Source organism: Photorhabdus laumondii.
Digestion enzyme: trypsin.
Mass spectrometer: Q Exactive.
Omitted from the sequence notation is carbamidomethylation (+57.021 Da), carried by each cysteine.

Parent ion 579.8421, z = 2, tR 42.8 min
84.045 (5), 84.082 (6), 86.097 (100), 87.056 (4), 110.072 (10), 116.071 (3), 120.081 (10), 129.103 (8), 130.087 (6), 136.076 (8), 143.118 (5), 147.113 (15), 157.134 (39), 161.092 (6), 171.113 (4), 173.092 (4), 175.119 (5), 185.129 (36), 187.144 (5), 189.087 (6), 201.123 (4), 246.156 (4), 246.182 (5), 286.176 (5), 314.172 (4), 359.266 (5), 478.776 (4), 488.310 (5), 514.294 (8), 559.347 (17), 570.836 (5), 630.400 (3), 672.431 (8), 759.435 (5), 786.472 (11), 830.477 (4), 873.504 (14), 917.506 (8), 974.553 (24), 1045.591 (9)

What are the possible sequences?
LATSNIAELVK
Estimated confidence: high, 99%

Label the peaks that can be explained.
imm E-H2O 84.045
imm K-NH3 84.082
imm L/I 86.097
imm N 87.056
y1-H2O 129.103
y1-NH3 130.087
y1 147.113
a2 157.134
internal-TS-CO 161.092
internal-AT 173.092
b2 185.129
internal-TS 189.087
y2 246.182
b3 286.176
internal-IAE 314.172
y3 359.266
y9-H2O++ 478.776
y4 488.310
y10-H2O++ 514.294
y5 559.347
p-H2O++ 570.836
y6 672.431
y7 786.472
y8 873.504
y9 974.553
y10 1045.591

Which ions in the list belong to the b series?
b2 and b3.

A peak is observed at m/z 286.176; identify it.
Assignment for m/z 286.176: b3, i.e. the first 3 residues (LAT), charge 1+.